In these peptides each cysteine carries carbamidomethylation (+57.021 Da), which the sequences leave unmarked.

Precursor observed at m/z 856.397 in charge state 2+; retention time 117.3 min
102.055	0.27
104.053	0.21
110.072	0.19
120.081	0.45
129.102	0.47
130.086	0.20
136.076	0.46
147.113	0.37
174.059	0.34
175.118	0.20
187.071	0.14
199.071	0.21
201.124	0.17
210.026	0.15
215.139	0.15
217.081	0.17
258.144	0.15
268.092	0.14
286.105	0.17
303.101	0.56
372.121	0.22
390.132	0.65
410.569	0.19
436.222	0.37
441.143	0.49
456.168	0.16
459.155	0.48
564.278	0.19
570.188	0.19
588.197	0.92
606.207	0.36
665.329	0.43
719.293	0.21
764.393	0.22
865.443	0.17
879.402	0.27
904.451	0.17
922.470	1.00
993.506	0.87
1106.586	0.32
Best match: [Acetyl]-MESSELAGTVTQSMAK, confident, 99%
Monoisotopic mass: 1710.7804 Da | Cleavages seen: 12 of 15 | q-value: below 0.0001 | Precursor neutral mass: 1710.779 Da
Peak annotations:
y9 922.47
b5-H2O 588.20
y10 993.51
b3 390.13
b2 303.10
b4-H2O 459.16
y1-H2O 129.10
y6 665.33
y1 147.11
y4 436.22
b5 606.21
b1 174.06
y11 1106.59
E immonium 102.06
y7 764.39
b3-H2O 372.12
M immonium 104.05
b6 719.29
int ES-H2O 199.07
y1-NH3 130.09
y5 564.28
int ES 217.08
y9-H2O 904.45
y8 865.44
y2-NH3 201.12
int GTV 258.14

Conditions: Organism(s): Dreissena rostriformis bugensis. Recorded for this sample: material: digestive gland. Protease used: trypsin. Acquired on Q Exactive HF-X.